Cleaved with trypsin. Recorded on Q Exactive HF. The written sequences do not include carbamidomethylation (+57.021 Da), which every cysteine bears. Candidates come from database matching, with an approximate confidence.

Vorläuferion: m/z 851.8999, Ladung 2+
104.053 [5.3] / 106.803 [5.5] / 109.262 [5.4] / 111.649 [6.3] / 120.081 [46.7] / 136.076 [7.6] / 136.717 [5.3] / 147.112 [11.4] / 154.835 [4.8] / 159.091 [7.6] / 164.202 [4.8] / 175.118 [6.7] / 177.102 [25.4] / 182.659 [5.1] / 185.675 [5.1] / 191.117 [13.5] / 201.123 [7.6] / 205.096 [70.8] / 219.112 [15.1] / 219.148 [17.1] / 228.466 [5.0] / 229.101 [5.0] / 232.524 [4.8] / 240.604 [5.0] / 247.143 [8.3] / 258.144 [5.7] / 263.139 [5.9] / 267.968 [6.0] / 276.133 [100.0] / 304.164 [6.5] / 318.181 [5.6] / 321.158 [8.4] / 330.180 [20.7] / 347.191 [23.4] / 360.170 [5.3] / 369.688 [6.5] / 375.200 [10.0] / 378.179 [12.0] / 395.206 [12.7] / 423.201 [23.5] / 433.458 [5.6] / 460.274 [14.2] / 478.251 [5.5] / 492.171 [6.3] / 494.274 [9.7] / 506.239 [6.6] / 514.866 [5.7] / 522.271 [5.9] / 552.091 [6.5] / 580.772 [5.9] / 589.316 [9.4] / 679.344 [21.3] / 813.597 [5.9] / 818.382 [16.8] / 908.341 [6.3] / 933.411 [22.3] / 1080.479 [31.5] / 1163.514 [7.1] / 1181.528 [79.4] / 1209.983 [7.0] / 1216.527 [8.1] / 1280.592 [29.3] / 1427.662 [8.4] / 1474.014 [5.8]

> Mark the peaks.
147.11 (y1 +K); 347.19 (y3 +AE); 460.27 (y4 +I); 589.32 (y5 +E); 818.38 (y7 +ND); 933.41 (y8 +D); 1080.48 (y9 +F); 1181.53 (y10 +T); 1280.59 (y11 +V); 205.10 (b2 +GF); 276.13 (b3 +A); 423.20 (b4 +F); 522.27 (b5 +V); 258.14 (y2-H2O); 1163.51 (y10-H2O); 177.10 (a2); 395.21 (a4); 494.27 (a5); 191.12 (internal FA-CO); 201.12 (internal VT); 219.11 (internal FA); 219.15 (internal FV-CO); 247.14 (internal FV); 318.18 (internal AFV); 492.17 (internal FDND); 120.08 (imm(F))

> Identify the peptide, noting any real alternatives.
GFAFVTFDNDEIAEK (secure, 99%)